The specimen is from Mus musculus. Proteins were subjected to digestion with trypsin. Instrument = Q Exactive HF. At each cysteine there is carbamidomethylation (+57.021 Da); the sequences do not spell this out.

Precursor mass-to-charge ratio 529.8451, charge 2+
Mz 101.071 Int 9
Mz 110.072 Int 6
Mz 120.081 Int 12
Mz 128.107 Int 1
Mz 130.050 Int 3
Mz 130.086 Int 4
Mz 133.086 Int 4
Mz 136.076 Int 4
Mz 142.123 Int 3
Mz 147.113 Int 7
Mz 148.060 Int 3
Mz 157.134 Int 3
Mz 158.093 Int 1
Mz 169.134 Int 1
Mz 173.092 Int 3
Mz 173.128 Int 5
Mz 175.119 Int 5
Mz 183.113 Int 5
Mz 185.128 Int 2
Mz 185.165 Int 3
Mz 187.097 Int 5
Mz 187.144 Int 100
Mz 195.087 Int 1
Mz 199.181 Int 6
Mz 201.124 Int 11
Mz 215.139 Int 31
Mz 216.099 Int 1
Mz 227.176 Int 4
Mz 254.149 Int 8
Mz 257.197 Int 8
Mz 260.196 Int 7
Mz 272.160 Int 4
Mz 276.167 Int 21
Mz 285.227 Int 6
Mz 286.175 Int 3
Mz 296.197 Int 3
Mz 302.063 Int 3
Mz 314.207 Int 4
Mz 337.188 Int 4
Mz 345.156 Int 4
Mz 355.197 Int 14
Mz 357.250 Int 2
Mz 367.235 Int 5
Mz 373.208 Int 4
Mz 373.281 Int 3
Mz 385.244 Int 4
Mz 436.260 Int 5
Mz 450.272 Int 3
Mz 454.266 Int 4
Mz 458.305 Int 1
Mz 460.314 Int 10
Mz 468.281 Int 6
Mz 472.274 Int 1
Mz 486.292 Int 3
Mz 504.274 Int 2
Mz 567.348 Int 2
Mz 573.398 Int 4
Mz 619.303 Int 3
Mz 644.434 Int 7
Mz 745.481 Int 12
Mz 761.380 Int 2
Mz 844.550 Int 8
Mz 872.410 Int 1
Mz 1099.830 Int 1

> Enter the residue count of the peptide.
It contains 10 residues.

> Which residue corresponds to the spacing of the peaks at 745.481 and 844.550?
Between the peaks lies a gap of 99.069, matching valine (V), for which the residue mass is 99.068.

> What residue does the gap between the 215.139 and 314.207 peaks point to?
Taking the difference yields 99.068, in agreement with valine (V), residue mass 99.068.

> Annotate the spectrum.
147.113 y1, 260.196 y2, 373.281 y3, 460.314 y4, 573.398 y5, 644.434 y6, 745.481 y7, 844.550 y8, 215.139 b2, 314.207 b3, 486.292 b5, 130.086 y1-17, 296.197 b3-18, 468.281 b5-18, 187.144 a2, 157.134 int(AI-28), 173.092 int(TA), 173.128 int(VT-28), 183.113 int(VT-18), 185.128 int(AI), 199.181 int(LI-28), 201.124 int(VT), 227.176 int(LI), 254.149 int(VTA-18), 272.160 int(VTA), 286.175 int(TAI), 373.208 int(TAIS), 385.244 int(LVTA)

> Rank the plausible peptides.
TLVTAISLIK [almost certain]

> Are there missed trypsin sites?
Count: 0.

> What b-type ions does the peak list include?
b2, b3 and b5.

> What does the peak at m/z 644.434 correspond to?
At m/z 644.434 the ion is y6, which denotes the last 6 residues (AISLIK), charge 1+.